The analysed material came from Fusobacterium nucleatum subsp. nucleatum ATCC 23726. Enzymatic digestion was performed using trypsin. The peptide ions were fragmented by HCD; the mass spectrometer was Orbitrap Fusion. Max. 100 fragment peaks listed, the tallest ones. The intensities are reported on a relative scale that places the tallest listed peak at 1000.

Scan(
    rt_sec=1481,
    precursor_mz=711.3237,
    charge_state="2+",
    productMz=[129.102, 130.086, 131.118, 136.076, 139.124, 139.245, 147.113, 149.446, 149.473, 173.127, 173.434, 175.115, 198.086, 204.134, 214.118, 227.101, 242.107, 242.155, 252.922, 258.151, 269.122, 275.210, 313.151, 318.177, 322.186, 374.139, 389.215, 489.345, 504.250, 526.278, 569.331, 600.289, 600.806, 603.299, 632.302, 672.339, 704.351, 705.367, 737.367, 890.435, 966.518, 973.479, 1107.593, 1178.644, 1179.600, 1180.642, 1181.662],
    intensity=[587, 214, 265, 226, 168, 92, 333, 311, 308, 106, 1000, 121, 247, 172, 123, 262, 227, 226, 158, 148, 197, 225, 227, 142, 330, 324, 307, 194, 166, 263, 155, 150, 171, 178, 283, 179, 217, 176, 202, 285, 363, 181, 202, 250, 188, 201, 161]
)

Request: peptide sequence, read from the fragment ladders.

Neutral precursor mass: 1420.633 Da, from m/z 711.3237 at charge 2+.

Reading the y ions from the C-terminus, with water plus a proton (19.018) as the start:
y1 147.113: +128.095 = K
y2 204.134: +57.021 = G
y3 318.177: +114.043 = N
y4 389.215: +71.038 = A
y5 504.250: +115.035 = D
y6 603.299: +99.049 = V
y7 704.351: +101.052 = T
y8 890.435: +186.084 = W
Mass difference, last y ion to MH+: 531.21 = a gap (residues unknown)

Putting the steps together: [531.21 Da]WTVDANGK. This is not a full sequence.

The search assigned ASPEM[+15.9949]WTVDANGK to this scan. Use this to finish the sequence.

- ASPEM[+15.9949]: calculated 531.200, observed 531.21
The whole peptide comes to 1420.629 Da, against 1420.633 measured.

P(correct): 0.99
Peak labels:
mz,ion
129.102,y1-H2O
147.113,y1
389.215,y4
890.435,y8
704.351,y7
130.086,y1-NH3
973.479,y9-CH4SO
603.299,y6
204.134,y2
504.250,y5
318.177,y3